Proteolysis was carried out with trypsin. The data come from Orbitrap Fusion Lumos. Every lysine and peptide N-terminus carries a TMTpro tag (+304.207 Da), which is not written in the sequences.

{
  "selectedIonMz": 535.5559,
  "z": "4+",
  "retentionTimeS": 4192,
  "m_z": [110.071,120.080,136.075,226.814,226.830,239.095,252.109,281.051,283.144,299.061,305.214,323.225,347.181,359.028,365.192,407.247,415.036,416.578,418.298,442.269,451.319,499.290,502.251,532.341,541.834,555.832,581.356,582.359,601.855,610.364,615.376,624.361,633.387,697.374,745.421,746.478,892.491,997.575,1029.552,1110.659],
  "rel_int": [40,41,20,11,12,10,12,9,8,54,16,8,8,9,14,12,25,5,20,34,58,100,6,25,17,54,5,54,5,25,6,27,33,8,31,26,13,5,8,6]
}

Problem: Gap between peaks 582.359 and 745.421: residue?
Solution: The distance between the peaks is 163.062, which fits the residue mass of tyrosine (Y), 163.063.

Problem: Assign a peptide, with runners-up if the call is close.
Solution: LNTIHNIHFYMK, secure

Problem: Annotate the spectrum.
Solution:
y1 451.319
y2 582.359
y3 745.421
y4 892.491
y5 1029.552
y8^2 697.374
b1 418.298
b2 532.341
b3 633.387
b4 746.478
b5^2 442.269
b6 997.575
b6^2 499.290
b7 1110.659
b7^2 555.832
b8^2 624.361
b8^3 416.578
b3-H2O 615.376
int HN 252.109
int IHN 365.192
int HNIH 502.251
Imm-H 110.071
Imm-F 120.080
Imm-Y 136.075
tag ion 305.214

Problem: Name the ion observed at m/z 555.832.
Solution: mz=555.832; ion=b7^2; description=the first 7 residues (LNTIHNI), charge 2+

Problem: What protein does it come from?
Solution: Queuine tRNA-ribosyltransferase (tgt, Q6MKZ0), residues 342 to 353.